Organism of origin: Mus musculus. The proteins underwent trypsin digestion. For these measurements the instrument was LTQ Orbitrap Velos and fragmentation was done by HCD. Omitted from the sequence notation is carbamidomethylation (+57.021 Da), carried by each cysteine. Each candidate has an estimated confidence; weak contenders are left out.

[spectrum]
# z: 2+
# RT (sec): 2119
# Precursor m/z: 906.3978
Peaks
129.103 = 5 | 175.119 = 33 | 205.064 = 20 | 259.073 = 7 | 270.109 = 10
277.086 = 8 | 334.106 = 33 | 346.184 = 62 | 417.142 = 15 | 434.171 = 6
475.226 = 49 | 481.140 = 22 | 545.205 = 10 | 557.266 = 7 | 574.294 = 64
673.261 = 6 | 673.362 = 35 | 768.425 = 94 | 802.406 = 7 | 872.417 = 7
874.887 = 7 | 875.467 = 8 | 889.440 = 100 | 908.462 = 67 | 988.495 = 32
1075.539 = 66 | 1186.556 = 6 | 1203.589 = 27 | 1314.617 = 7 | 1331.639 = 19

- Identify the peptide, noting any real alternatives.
  1) M[+15.9949]GEM[+15.9949]QQSVSEVVEGNR	99%

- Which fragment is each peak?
  y1	175.119
b2	205.064
internal EM[+15.9949]-H2O	259.073
b3-CH4SO	270.109
internal EM[+15.9949]	277.086
b3	334.106
y3	346.184
b4-CH4SO	417.142
y4	475.226
b4	481.140
b5-CH4SO	545.205
y5-NH3	557.266
y5	574.294
b6-CH4SO	673.261
y6	673.362
y7	802.406
y8-NH3	872.417
y8	889.440
y9	988.495
y10	1075.539
y11-NH3	1186.556
y11	1203.589
y12-NH3	1314.617
y12	1331.639

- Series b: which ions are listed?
  b2, b3 and b4.